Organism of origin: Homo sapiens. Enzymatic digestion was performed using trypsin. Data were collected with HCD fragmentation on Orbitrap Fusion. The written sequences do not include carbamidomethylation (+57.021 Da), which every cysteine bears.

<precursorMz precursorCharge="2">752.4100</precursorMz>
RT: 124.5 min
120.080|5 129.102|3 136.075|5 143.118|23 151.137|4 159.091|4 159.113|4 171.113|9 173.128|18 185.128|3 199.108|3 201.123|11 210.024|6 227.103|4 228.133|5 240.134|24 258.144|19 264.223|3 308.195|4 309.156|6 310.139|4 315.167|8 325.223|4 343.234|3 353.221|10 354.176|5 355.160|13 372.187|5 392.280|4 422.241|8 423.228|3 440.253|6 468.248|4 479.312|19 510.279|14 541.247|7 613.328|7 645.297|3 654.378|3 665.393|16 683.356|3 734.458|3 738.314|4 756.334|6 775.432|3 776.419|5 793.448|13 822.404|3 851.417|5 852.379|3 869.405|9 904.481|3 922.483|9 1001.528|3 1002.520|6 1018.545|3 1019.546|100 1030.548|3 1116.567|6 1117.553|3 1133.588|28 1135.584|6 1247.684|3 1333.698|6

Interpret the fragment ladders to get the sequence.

At charge 2+, a precursor m/z of 752.4100 gives a neutral mass of 1502.805 Da.

y ladder (C-terminus first), start = water + proton (19.018):
y1 151.137: +132.119 = K(+4.03)
y2 264.223: +113.086 = L/I
y3 392.280: +128.057 = Q
y4 479.312: +87.032 = S
y5 665.393: +186.081 = W
y6 793.448: +128.055 = Q
y7 922.483: +129.035 = E
y8 1019.546: +97.063 = P
y9 1133.588: +114.042 = N
y11 1333.698: +200.110 = possibly L/I + S, or T + V
Delta mass, final y ion to intact peptide (MH+): 170.11 = possibly A + V, or G + L/I

Stepping through the b ions from the N-terminus, beginning from a proton (1.007):
b2 171.113: +170.106 = possibly A + V, or G + L/I
b3 258.144: +87.031 = S

Across the two ladders, b 258.144 to the complement of y 1133.588: 113.09 = L/I

The steps fix [gap 170.106]SLNPEQWSQLK(+4.03), where a mass stands for residues that they leave open. Mass does not tell L from I, so L stands for either.

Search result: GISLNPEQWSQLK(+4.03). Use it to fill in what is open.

170.106: GI, 170.106 by calculation
Its calculated mass is 1502.803 Da, and the precursor gives 1502.805.

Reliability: very high
Peak identities: a2+ 143.12, y1+ 151.14, immonium W 159.09, b2+ 171.11, IS-CO internal 173.13, PE-CO internal 199.11, IS internal 201.12, PE internal 227.10, LN internal 228.13, b3-H2O+ 240.13, b3+ 258.14, y2+ 264.22, SLN internal 315.17, b4-H2O+ 353.22, PEQ internal 355.16, y3+ 392.28, b5-NH3+ 468.25, y4+ 479.31, y8++ 510.28, y5+ 665.39, PEQWSQ internal 756.33, y6-H2O+ 775.43, y6-NH3+ 776.42, y6+ 793.45, b8-NH3+ 822.40, y7-H2O+ 904.48, y7+ 922.48, y8-H2O+ 1001.53, y8-NH3+ 1002.52, y8+ 1019.55, y9-NH3+ 1116.57, y9+ 1133.59, y11+ 1333.70